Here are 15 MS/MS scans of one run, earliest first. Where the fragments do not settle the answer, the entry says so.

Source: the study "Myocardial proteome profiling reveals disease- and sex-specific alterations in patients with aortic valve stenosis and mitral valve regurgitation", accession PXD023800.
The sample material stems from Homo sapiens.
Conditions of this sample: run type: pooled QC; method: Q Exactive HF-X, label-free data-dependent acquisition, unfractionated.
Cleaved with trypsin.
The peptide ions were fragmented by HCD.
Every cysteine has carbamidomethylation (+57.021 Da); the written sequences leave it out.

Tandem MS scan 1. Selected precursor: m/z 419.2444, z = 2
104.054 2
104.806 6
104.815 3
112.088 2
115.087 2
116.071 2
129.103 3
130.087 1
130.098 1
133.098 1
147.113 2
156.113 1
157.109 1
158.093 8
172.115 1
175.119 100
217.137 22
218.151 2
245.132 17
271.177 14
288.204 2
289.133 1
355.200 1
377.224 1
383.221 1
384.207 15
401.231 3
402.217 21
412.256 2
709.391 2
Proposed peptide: KPEAPPAK
Posterior probability: 0.90
Mods: none; Calculated mass: 836.4756 Da; Explained intensity: 5%
Assigned peaks:
129.103	y1-H2O+
147.113	y1+
709.391	y7+
218.151	y2+
412.256	y4+
130.087	y1-NH3+
355.200	b3+

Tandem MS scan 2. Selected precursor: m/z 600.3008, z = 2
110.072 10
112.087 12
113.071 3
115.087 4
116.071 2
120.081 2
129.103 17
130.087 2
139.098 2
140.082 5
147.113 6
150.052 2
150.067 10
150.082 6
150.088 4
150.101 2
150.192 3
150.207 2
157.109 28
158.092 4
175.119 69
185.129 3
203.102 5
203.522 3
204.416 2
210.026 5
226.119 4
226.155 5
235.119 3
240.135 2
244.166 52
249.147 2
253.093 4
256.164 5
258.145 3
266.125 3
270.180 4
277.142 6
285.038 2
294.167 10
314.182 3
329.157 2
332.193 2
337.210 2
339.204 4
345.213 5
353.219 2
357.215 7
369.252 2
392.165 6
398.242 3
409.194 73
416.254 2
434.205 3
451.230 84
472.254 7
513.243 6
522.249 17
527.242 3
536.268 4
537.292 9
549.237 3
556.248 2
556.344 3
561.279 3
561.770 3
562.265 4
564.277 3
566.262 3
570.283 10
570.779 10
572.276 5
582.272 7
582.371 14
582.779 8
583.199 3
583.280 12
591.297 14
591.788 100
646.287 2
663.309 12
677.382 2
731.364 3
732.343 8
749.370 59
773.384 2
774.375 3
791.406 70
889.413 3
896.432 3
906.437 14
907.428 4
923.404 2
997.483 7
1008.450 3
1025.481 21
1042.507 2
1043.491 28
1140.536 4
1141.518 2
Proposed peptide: RHDKPDFER
Posterior probability: 0.99
Mods: none; Calculated mass: 1198.5843 Da; Explained intensity: 68%
Assigned peaks:
591.788	precursor-NH3++
451.230	y3+
409.194	b3+
791.406	y6+
175.119	y1+
749.370	b6+
1043.491	y8+
157.109	y1-H2O+
1025.481	b8+
522.249	y8++
591.297	precursor-H2O++
906.437	y7+
112.087	immonium R-NH3
663.309	y5+
294.167	b2+
110.072	immonium H
537.292	b4+
732.343	b6-NH3+
997.483	a8+
277.142	b2-NH3+
392.165	b3-NH3+
513.243	b8++
226.155	int KP
158.092	y1-NH3+
253.093	int HD
1008.450	b8-NH3+
896.432	b7+
774.375	y6-NH3+
566.262	y4+
434.205	y3-NH3+
731.364	b6-H2O+
889.413	y7-NH3+
646.287	y5-NH3+
120.081	immonium F

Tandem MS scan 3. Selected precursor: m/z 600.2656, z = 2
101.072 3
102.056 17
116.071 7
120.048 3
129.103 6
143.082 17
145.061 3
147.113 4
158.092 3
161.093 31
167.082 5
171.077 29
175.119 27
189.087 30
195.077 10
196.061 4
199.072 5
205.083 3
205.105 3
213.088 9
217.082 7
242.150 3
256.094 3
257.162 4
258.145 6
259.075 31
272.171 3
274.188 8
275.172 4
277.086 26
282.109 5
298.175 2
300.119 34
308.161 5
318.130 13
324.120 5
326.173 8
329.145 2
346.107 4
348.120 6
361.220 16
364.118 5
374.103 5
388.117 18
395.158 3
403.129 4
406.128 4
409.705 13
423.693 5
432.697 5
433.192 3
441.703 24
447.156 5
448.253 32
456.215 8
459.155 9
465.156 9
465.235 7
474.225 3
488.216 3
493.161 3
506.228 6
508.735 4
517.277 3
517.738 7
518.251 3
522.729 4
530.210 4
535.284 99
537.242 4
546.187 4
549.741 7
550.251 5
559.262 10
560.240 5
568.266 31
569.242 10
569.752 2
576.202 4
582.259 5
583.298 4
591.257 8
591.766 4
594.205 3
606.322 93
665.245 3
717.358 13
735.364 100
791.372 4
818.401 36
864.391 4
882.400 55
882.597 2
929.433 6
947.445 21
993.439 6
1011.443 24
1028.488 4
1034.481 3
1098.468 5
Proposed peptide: TSEM[+15.9949]EASSSVR
Posterior probability: 0.99
Mods: oxidation on M4; Calculated mass: 1198.5136 Da; Explained intensity: 79%
Assigned peaks:
735.364	y7+
535.284	y5+
606.322	y6+
882.400	y8+
818.401	y8-CH4SO+
300.119	b3-H2O+
448.253	y4+
259.075	int EM[+15.9949]-H2O
161.093	a2+
568.266	precursor-CH4SO++
189.087	b2+
171.077	b2-H2O+
175.119	y1+
277.086	int EM[+15.9949]
1011.443	y9+
441.703	y8++
947.445	y9-CH4SO+
388.117	int EM[+15.9949]E-H2O
102.056	immonium E
361.220	y3+
318.130	b3+
717.358	y7-H2O+
409.705	y8-CH4SO++
591.257	precursor-H2O++
274.188	y2+
549.741	y10++
517.738	y10-CH4SO++
217.082	int SE
506.228	y9++
348.120	int M[+15.9949]EA
993.439	y9-H2O+
1098.468	y10+
432.697	y8-H2O++
364.118	int SEM[+15.9949]
199.072	int SE-H2O
447.156	b4-H2O+
257.162	y2-NH3+
530.210	b5-CH4SO+
346.107	int SEM[+15.9949]-H2O
576.202	b5-H2O+
406.128	int EM[+15.9949]E
864.391	y8-H2O+
594.205	b5+
1034.481	y10-CH4SO+
474.225	y9-CH4SO++
517.277	y5-H2O+
493.161	int SEM[+15.9949]E
158.092	y1-NH3+
665.245	b6+
433.192	y8-NH3++

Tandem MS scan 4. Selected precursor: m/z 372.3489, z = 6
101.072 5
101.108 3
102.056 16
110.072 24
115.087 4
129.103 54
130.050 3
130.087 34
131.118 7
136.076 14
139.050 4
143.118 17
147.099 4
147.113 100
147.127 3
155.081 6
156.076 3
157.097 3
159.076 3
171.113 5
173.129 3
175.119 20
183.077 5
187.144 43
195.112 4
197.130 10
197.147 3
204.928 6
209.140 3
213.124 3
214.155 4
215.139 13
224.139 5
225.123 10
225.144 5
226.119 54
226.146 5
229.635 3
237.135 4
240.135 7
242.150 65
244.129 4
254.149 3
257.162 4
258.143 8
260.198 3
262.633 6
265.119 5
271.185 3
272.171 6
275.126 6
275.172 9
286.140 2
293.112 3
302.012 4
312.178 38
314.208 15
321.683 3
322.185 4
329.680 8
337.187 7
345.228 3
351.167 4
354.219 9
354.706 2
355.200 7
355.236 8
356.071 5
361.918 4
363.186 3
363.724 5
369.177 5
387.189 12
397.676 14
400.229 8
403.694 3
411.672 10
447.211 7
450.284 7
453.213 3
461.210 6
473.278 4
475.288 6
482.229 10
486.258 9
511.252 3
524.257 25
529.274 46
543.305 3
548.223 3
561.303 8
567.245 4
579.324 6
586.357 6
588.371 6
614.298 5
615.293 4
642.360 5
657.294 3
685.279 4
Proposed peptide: KEEVEAVSGEHHHHVPDHR
Posterior probability: 0.99
Mods: none; Calculated mass: 2228.0471 Da; Explained intensity: 19%
Assigned peaks:
312.178	y2+
524.257	y4+
110.072	immonium H
175.119	y1+
102.056	immonium E
387.189	b3+
482.229	y12+++
486.258	b4+
258.143	b2+
240.135	b2-H2O+
262.633	y4++
369.177	b3-H2O+
615.293	b5+
453.213	y11+++
101.108	a1+

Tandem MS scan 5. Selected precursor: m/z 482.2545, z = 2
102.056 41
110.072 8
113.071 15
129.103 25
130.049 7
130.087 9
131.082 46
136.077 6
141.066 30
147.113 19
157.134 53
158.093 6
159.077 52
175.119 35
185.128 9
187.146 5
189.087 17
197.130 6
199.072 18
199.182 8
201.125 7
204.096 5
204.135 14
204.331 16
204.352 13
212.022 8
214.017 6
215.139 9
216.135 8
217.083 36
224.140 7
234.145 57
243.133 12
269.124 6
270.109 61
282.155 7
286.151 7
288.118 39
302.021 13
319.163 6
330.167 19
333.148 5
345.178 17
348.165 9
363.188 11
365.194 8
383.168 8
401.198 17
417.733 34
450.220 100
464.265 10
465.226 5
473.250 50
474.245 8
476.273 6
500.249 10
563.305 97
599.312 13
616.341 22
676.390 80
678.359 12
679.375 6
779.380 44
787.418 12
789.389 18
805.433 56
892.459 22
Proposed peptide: ASELISESK
Posterior probability: 0.99
Mods: none; Calculated mass: 962.4920 Da; Explained intensity: 66%
Assigned peaks:
450.220	y4+
563.305	y5+
676.390	y6+
270.109	b3-H2O+
234.145	y2+
805.433	y7+
159.077	b2+
473.250	precursor-H2O++
131.082	a2+
102.056	immonium E
288.118	b3+
217.083	int SE
141.066	b2-H2O+
129.103	y1-H2O+
892.459	y8+
147.113	y1+
330.167	int SEL
199.072	int SE-H2O
345.178	y3-H2O+
189.087	int SE-CO
787.418	y7-H2O+
243.133	int EL
363.188	y3+
215.139	int EL-CO
130.087	y1-NH3+
216.135	y2-H2O+
282.155	y5++
201.125	int IS

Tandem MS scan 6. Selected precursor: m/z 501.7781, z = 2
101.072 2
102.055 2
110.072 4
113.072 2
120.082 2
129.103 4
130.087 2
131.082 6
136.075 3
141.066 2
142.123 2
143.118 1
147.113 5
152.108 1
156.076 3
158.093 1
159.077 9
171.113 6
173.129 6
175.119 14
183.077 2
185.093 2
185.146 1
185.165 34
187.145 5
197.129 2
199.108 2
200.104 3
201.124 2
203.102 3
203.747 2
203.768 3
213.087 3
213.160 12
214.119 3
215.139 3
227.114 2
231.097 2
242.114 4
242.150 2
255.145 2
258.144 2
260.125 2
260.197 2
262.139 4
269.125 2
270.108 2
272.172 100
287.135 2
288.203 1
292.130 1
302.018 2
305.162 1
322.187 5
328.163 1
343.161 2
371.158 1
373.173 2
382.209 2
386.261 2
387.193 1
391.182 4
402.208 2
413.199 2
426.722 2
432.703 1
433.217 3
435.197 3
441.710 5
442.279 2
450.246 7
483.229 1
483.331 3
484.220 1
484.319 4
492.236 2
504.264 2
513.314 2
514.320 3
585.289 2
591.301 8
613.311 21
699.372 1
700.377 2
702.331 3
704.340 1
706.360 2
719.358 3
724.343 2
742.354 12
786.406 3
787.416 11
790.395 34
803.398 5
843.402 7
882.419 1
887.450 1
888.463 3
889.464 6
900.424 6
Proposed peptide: LVAQSIEDK
Posterior probability: 0.99
Mods: none; Calculated mass: 1001.5393 Da; Explained intensity: 27%
Assigned peaks:
185.165	a2+
790.395	y7+
213.160	b2+
591.301	y5+
889.464	y8+
147.113	y1+
262.139	y2+
129.103	y1-H2O+
391.182	y3+
719.358	y6+
702.331	y6-NH3+
373.173	y3-H2O+
102.055	immonium E
287.135	int AQS
269.125	int AQS-H2O
101.072	immonium Q
504.264	y4+
130.087	y1-NH3+
Apparently also in the isolation window: TGTEYQFR, 2+, precursor 501.24. Ions: b2+ 159.077, y1+ 175.119, b3+ 260.125, y2+ 322.187, y3+ 450.246, y4+ 613.311, y5+ 742.354, y6+ 843.402, y7+ 900.424

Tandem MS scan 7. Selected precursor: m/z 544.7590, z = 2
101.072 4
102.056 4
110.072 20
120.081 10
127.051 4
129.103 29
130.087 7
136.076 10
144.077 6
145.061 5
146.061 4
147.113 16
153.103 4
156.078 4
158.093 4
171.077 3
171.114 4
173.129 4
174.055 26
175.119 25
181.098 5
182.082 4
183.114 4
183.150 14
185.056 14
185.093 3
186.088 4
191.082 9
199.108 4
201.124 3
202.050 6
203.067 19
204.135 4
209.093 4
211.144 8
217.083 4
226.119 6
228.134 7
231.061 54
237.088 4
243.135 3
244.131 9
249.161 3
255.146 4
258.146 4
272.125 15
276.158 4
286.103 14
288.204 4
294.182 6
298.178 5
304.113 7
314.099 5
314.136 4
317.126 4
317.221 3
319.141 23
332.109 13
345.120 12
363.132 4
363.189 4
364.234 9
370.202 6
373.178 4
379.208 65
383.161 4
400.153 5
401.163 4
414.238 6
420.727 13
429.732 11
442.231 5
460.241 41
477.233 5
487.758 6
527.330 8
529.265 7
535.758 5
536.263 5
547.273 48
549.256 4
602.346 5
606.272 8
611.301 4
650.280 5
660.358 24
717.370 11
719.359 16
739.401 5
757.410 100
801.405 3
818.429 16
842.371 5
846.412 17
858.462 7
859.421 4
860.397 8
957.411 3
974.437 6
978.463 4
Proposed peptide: DDTPLSPSEK
Posterior probability: 0.99
Mods: none; Calculated mass: 1087.5033 Da; Explained intensity: 57%
Assigned peaks:
757.410	y7+
379.208	y7++
231.061	b2+
547.273	y5+
460.241	y4+
129.103	y1-H2O+
660.358	y6+
203.067	a2+
147.113	y1+
272.125	int SPS
183.150	int PL-CO
332.109	b3+
420.727	y8-H2O++
429.732	y8++
211.144	int PL
130.087	y1-NH3+
529.265	y5-H2O+
304.113	a3+
858.462	y8+
370.202	y7-H2O++
181.098	int TP-H2O
298.178	int PLS
536.263	precursor-H2O++ isotope
314.099	b3-H2O+
535.758	precursor-H2O++
739.401	y7-H2O+
442.231	y4-H2O+
199.108	int TP
276.158	y2+
363.189	y3+
611.301	int PLSPSE
258.146	y2-H2O+
171.114	int TP-CO
314.136	int DTP
102.056	immonium E
173.129	int LS-CO
217.083	int DT
183.114	int LS-H2O
201.124	int LS
185.093	int SP

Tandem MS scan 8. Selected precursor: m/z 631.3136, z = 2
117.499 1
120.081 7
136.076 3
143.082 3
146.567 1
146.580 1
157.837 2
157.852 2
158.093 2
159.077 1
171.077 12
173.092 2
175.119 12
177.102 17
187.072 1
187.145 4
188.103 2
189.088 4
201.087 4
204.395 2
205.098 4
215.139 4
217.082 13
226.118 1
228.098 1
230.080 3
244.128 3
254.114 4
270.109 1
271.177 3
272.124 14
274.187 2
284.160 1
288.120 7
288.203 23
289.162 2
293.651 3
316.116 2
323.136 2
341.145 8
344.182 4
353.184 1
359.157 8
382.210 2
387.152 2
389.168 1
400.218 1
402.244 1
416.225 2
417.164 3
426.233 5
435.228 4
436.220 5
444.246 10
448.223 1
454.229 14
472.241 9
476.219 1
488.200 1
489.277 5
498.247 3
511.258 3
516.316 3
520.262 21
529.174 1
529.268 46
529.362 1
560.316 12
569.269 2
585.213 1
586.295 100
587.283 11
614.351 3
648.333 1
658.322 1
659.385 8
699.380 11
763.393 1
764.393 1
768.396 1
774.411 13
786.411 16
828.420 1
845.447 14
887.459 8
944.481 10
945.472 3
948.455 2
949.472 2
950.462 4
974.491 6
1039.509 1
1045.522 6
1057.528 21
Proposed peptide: TDAERTIQDGR
Posterior probability: 0.45
Assigned peaks:
845.447	y7+
217.082	b2+
175.119	y1+
288.120	b3+
974.491	y8+
1045.522	y9+
189.088	a2+
417.164	b4+
158.093	y1-NH3+
270.109	b3-H2O+
389.168	a4+
828.420	y7-NH3+

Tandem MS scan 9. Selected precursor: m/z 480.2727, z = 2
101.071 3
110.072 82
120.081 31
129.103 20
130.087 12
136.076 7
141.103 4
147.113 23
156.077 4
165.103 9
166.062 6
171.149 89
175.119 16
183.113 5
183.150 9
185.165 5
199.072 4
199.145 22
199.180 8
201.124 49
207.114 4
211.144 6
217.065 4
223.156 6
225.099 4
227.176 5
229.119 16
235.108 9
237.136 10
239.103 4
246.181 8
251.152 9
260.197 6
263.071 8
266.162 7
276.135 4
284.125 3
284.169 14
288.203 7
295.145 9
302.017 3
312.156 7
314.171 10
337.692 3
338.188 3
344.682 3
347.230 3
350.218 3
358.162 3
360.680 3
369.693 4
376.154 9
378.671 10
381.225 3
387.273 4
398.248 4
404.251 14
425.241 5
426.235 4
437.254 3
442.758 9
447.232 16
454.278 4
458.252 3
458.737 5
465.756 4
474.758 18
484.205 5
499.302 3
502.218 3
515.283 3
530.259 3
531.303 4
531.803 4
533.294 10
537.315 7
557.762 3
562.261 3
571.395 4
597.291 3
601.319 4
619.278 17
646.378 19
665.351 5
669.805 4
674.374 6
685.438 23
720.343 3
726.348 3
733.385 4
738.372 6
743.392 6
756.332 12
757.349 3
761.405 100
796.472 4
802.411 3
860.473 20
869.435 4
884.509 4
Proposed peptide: VVDLEGSLK
Posterior probability: 0.99
Mods: none; Calculated mass: 958.5335 Da; Explained intensity: 35%
Assigned peaks:
761.405	y7+
171.149	a2+
147.113	y1+
199.145	b2+
129.103	y1-H2O+
860.473	y8+
646.378	y6+
404.251	y4+
130.087	y1-NH3+
533.294	y5+
314.171	b3+
743.392	y7-H2O+
260.197	y2+
358.162	int DLE
347.230	y3+
515.283	y5-H2O+

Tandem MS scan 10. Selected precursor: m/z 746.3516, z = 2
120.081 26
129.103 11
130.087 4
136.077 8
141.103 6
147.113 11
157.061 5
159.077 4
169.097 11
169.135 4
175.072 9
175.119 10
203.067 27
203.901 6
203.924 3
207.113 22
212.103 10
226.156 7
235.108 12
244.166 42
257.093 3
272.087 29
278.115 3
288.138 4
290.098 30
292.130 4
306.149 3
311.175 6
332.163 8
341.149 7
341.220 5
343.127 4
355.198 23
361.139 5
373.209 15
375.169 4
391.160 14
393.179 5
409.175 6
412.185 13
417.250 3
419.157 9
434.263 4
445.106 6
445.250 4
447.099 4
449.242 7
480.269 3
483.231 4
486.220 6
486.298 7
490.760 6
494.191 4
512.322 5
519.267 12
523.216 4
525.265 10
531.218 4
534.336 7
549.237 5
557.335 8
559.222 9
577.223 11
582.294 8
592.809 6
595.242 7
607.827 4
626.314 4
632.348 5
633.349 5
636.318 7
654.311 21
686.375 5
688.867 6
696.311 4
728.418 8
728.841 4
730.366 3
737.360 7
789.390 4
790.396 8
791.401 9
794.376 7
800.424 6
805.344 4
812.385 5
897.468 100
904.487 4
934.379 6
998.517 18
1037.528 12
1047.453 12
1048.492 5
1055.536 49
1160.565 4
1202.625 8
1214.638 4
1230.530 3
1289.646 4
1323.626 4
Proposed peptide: SDSFGTPNEAIEPK
Posterior probability: 0.99
Mods: none; Calculated mass: 1490.6889 Da; Explained intensity: 68%
Assigned peaks:
897.468	y8+
1055.536	y10+
244.166	y2+
290.098	b3+
272.087	b3-H2O+
203.067	b2+
120.081	immonium F
355.198	y3-H2O+
207.113	int SF-CO
654.311	int PNEAIE
998.517	y9+
373.209	y3+
412.185	int PNEA
235.108	int SF
519.267	y10-H2O++
1037.528	y10-H2O+
147.113	y1+
577.223	b6-H2O+
129.103	y1-H2O+
525.265	int PNEAI
212.103	int PN
419.157	b4-H2O+
175.072	a2+
557.335	y5+
1202.625	y11+
449.242	y8++
737.360	precursor-H2O++
341.149	int PNE
595.242	b6+
636.318	y12-H2O++
226.156	y2-H2O+
486.298	y4+
490.760	y9-H2O++
592.809	y11-H2O++
800.424	y7+
393.179	int SFGT
686.375	y6+
159.077	int GT
130.087	y1-NH3+
494.191	b5+
292.130	int SFG
1289.646	y12+
288.138	int FGT-H2O
306.149	int FGT
1230.530	b12-H2O+

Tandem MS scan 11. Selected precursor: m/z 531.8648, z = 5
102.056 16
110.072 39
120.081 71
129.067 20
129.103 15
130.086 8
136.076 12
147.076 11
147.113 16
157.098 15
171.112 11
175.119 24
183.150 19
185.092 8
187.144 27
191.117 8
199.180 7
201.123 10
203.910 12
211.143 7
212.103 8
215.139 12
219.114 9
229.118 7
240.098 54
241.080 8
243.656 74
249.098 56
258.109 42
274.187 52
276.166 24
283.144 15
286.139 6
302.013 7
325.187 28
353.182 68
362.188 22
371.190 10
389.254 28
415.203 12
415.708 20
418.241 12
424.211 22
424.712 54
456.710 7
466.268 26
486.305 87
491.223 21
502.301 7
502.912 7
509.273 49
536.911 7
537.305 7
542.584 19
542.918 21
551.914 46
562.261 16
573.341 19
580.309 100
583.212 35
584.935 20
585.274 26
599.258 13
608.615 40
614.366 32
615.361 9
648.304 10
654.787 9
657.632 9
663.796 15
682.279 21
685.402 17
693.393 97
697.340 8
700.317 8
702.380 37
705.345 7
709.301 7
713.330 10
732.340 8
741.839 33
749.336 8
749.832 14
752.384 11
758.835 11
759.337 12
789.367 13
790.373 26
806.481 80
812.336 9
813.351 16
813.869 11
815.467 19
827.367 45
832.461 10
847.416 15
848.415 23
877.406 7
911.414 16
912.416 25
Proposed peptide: CTYRPAM[+15.9949]EGPHTVHVAFAGAPITR
Posterior probability: 0.99
Mods: oxidation on M7; Calculated mass: 2654.2846 Da; Explained intensity: 31%
Assigned peaks:
486.305	y4+
243.656	y4++
120.081	immonium F
551.914	b14+++
827.367	b14++
608.615	b16+++
110.072	immonium H
614.366	y6+
389.254	y3+
585.274	b15+++ isotope
912.416	b16++
175.119	y1+
276.166	y2+
584.935	b15+++
685.402	y7+
102.056	immonium E
749.832	b13-H2O++
136.076	immonium Y
759.337	b13++ isotope
758.835	b13++
832.461	y8+
657.632	b17+++
700.317	b19+++
749.336	b6+
709.301	b12++

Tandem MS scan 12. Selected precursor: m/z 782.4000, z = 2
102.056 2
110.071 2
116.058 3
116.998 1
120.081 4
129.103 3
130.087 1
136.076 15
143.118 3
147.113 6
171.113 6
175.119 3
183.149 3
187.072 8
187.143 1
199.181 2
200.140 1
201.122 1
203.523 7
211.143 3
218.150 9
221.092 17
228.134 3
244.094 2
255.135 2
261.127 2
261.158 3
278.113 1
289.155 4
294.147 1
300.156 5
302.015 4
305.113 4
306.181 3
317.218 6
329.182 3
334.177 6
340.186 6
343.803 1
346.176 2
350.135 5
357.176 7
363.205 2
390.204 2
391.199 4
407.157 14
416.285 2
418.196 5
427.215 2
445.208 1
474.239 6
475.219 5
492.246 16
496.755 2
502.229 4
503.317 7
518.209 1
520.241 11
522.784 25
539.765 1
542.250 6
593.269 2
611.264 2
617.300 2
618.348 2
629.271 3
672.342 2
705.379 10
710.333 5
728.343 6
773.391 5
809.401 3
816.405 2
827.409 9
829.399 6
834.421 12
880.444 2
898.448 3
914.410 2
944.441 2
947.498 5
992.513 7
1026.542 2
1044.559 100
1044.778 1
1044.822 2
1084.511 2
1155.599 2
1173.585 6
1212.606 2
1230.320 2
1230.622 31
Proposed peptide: YGIGEPLESDSVVAK
Posterior probability: 0.99
Mods: none; Calculated mass: 1562.7828 Da; Explained intensity: 68%
Assigned peaks:
1044.559	y10+
1230.622	y12+
522.784	y10++
221.092	b2+
492.246	a5+
136.076	immonium Y
834.421	y8+
520.241	b5+
705.379	y7+
218.150	y2+
187.072	int GE
357.176	int GIGE
503.317	y5+
334.177	b3+
171.113	int GI
147.113	y1+
317.218	y3+
340.186	int EPL
773.391	precursor-H2O++
947.498	y9+
300.156	int IGE
502.229	b5-H2O+
391.199	b4+
183.149	int PL-CO
211.143	int PL
143.118	int GI-CO
228.134	int GIG
129.103	y1-H2O+
306.181	a3+
1026.542	y10-H2O+
1212.606	y12-H2O+
363.205	a4+
617.300	b6+
1155.599	y11-H2O+
618.348	y6+
102.056	immonium E
416.285	y4+
816.405	y8-H2O+
200.140	y2-H2O+
130.087	y1-NH3+
201.122	y2-NH3+

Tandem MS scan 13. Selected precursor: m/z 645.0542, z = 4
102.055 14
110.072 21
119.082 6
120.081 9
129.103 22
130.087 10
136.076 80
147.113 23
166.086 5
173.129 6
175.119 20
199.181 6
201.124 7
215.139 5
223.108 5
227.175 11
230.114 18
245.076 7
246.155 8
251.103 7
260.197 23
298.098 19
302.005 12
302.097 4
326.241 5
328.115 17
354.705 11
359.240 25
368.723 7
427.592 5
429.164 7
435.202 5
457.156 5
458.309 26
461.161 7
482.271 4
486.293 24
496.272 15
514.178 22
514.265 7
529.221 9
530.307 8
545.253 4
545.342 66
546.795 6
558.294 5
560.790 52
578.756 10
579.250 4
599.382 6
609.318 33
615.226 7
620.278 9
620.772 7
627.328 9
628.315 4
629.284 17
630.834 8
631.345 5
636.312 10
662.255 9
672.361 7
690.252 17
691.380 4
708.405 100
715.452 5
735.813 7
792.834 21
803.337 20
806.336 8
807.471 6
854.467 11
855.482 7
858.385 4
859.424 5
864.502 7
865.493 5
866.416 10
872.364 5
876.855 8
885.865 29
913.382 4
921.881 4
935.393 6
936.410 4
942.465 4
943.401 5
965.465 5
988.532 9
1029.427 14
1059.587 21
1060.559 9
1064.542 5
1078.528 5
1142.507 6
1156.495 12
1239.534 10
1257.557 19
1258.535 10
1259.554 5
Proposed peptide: CHYMTIHNVTPDDEGVYSVIAR
Posterior probability: 0.99
Mods: only the fixed ones; Calculated mass: 2576.1788 Da; Explained intensity: 53%
Assigned peaks:
708.405	y6+
136.076	immonium Y
545.342	y5+
885.865	b15++
458.309	y4+
359.240	y3+
514.178	int PDDEG
110.072	immonium H
792.834	b13++
175.119	y1+
298.098	b2+
1257.557	b10+
328.115	int PDD
629.284	b10++
102.055	immonium E
1156.495	b9+
354.705	y6++
578.756	b9++
1239.534	b10-H2O+
620.278	b10-H2O++
529.221	b8++
876.855	b15-H2O++
246.155	y2+
806.336	b6+
201.124	int VT
429.164	int TPDD
251.103	int YS
620.772	b10-NH3++
245.076	int DE
864.502	y8+
461.161	b3+
935.393	b16++
807.471	y7+
173.129	int VT-CO
943.401	b7+
457.156	int PDDE
223.108	int YS-CO
215.139	int TI
302.097	int DEG
691.380	y6-NH3+

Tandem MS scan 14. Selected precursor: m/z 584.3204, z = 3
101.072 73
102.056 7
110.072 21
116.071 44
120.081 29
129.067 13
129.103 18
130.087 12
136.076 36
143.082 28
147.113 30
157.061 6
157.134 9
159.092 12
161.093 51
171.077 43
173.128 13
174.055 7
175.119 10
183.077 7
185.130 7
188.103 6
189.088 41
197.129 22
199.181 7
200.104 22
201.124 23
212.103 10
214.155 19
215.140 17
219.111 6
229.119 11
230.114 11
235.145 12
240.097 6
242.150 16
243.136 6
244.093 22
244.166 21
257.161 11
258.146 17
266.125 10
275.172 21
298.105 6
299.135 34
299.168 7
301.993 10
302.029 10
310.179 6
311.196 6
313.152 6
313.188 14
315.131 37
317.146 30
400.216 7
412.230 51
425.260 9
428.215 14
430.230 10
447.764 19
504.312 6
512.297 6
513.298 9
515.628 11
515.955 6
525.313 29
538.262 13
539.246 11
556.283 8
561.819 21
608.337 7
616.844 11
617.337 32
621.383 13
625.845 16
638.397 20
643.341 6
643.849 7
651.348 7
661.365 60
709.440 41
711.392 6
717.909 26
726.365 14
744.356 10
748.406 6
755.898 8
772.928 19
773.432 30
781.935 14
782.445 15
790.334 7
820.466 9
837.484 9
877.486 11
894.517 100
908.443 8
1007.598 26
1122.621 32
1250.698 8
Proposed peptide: STQLAQDIGQALLHQK
Posterior probability: 0.99
Mods: none; Calculated mass: 1749.9373 Da; Explained intensity: 70%
Assigned peaks:
894.517	y8+
101.072	immonium Q
661.365	y12++
412.230	y3+
161.093	a2+
171.077	b2-H2O+
189.088	b2+
709.440	y6+
315.131	int AQD
299.135	b3-H2O+
617.337	y11-NH3++
1122.621	y10+
773.432	y14-NH3++
317.146	b3+
147.113	y1+
525.313	y4+
717.909	y13++
1007.598	y9+
201.124	int DI-CO
200.104	int AQ
244.093	int QD
561.819	y10++
110.072	immonium H
275.172	y2+
638.397	y5+
772.928	y14-H2O++
214.155	int QL-CO
447.764	y8++
129.103	y1-H2O+
258.146	y2-NH3+
242.150	int QL
625.845	y11++
313.188	int QLA
428.215	int LAQD
781.935	y14++
621.383	y5-NH3+
130.087	y1-NH3+
616.844	y11-H2O++
257.161	y2-H2O+
877.486	y8-NH3+
229.119	int DI
230.114	int TQ
212.103	int TQ-H2O
266.125	int HQ
430.230	b4+
744.356	b7+
837.484	y7+
820.466	y7-NH3+
157.134	int LA-CO
1250.698	y11+
185.130	int LA
311.196	y5-NH3++
504.312	y9++

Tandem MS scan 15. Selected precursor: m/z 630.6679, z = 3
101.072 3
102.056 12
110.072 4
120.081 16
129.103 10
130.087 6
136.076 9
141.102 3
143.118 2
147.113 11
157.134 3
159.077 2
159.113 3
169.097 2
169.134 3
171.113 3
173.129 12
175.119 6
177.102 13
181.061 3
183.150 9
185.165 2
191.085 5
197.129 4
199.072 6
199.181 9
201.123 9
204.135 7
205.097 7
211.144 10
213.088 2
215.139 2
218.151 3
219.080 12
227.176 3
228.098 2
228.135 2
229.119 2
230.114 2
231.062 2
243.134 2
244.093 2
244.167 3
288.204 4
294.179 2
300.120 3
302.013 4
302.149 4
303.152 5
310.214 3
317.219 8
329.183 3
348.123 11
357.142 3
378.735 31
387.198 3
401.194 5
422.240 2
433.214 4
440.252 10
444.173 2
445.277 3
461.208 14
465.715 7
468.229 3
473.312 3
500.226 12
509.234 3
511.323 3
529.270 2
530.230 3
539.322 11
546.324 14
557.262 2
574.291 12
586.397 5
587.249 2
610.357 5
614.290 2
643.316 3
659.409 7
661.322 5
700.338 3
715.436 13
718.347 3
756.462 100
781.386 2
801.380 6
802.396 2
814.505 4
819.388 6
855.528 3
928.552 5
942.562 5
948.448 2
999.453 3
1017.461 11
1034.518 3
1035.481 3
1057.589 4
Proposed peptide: M[+15.9949]AEILSGTESVPLTQVAK
Posterior probability: 0.99
Mods: oxidation on M1; Calculated mass: 1888.9816 Da; Explained intensity: 63%
Assigned peaks:
756.462	y7+
378.735	y7++
546.324	y5+
461.208	b4+
102.056	immonium E
574.291	b5+
219.080	b2+
539.322	int PLTQV
348.123	b3+
1017.461	b10-H2O+
147.113	y1+
129.103	y1-H2O+
211.144	int PL
440.252	int PLTQ
201.123	y2-NH3+
199.181	int IL-CO
183.150	int PL-CO
317.219	y3+
659.409	y6+
801.380	b8-H2O+
130.087	y1-NH3+
819.388	b8+
610.357	int PLTQVA
661.322	b6+
942.562	y9+
191.085	a2+
197.129	int VP
433.214	a4+
310.214	int VPL
218.151	y2+
227.176	int IL
855.528	y8+
171.113	int VA
329.183	int TQV
718.347	b7+
169.134	int VP-CO
101.072	immonium Q
643.316	b6-H2O+
445.277	y4+
700.338	b7-H2O+
159.113	y3++
230.114	int TQ
228.135	int QV
143.118	int VA-CO
215.139	int LT
159.077	int GT
243.134	int EI